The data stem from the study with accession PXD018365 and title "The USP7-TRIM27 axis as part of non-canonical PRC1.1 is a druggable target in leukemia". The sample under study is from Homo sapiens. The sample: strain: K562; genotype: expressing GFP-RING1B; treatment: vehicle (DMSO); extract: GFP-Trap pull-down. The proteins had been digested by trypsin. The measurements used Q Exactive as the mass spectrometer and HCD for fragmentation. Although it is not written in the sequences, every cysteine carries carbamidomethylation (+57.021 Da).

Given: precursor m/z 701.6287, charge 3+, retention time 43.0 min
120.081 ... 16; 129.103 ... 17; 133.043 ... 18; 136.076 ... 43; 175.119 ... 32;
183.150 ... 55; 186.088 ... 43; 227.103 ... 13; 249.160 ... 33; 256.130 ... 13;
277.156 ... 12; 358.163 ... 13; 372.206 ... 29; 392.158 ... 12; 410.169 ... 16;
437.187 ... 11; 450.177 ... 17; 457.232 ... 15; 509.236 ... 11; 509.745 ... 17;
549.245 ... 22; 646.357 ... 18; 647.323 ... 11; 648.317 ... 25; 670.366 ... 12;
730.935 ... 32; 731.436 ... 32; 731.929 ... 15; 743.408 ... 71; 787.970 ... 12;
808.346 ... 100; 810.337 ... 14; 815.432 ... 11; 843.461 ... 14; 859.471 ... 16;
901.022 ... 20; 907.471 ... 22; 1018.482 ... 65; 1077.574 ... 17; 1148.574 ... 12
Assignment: LYCEEDQM[Oxidation]PICVVCDR
Confidence: 0.99
PTMs: oxidation on M8; Molecular formula: C85H135N23O31S4; Cleavages seen: 8 of 15; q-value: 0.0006; Neutral mass: 2101.864 Da; Order not fixed by the main ion series: L1-Y2, E4-M8, P9-I10, C14-D15
Interpreted peaks: 133.04 is immonium C(cam) | 136.08 is immonium Y | 175.12 is y1 | 249.16 is a2 | 277.16 is b2 | 437.19 is b3 | 450.18 is y3 | 509.75 is y8^2 | 549.25 is y4 | 648.32 is y5 | 808.35 is y6 | 1018.48 is y8